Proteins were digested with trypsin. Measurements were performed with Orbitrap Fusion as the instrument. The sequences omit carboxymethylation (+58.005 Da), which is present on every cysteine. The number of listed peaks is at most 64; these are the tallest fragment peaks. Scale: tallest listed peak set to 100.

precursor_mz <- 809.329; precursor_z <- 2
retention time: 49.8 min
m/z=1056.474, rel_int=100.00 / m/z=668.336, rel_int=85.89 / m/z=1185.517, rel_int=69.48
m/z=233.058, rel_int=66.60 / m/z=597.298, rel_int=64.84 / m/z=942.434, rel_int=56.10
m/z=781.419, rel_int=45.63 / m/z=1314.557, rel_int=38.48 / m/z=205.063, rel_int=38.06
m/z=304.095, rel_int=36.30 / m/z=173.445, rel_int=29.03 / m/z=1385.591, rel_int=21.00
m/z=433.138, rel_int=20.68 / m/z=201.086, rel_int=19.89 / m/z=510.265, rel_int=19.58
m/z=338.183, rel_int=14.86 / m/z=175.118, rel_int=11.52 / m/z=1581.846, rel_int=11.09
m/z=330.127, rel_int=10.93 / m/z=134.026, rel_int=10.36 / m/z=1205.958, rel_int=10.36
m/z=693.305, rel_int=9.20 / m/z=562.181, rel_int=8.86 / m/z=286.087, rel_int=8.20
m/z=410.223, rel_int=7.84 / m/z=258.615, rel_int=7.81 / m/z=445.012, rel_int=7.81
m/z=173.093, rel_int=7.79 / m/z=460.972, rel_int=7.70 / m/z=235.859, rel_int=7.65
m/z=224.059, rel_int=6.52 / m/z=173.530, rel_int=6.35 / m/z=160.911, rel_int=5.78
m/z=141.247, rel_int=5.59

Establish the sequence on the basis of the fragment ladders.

For the precursor at m/z 809.329 in charge state 2+, the neutral mass is 1616.643 Da.

y series, read from the C-terminus, beginning at water plus a proton (19.018):
y1 175.118: +156.100 = R
y2 338.183: +163.065 = Y
y4 510.265: +172.082 = a gap that fits A + T (order open)
y5 597.298: +87.033 = S
y6 668.336: +71.038 = A
y7 781.419: +113.083 = L/I
y8 942.434: +161.015 = C(+58.01)
y9 1056.474: +114.040 = N
y10 1185.517: +129.043 = E
y11 1314.557: +129.040 = E
y12 1385.591: +71.034 = A
Step from the last y ion to MH+: 232.06 = a gap that fits A + C(+58.01) (order open)

b series, N-terminal end first, starting from the mass of a proton (1.007):
b2 233.058: +232.051 = a gap that fits A + C(+58.01) (order open)
b3 304.095: +71.037 = A
b4 433.138: +129.043 = E
b5 562.181: +129.043 = E

These singly charged ions give only part of the sequence: {232.051}AEENCLAS{172.082}YR. Mass does not tell L from I, so L stands for either.

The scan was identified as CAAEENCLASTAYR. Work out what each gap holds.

232.051 = C(cm)A (calculated 232.052)
172.082 = TA (calculated 172.085)
Its calculated mass is 1616.645 Da, and the precursor gives 1616.643.

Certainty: 99%
Fragment matches:
y9	1056.47
y6	668.34
y10	1185.52
b2	233.06
y5	597.30
y8	942.43
y7	781.42
y11	1314.56
a2	205.06
b3	304.10
y12	1385.59
b4	433.14
internal AE	201.09
y4	510.27
y2	338.18
y1	175.12
internal AEE	330.13
a1	134.03
y12++	693.31
b5	562.18
b3-H2O	286.09
internal TA	173.09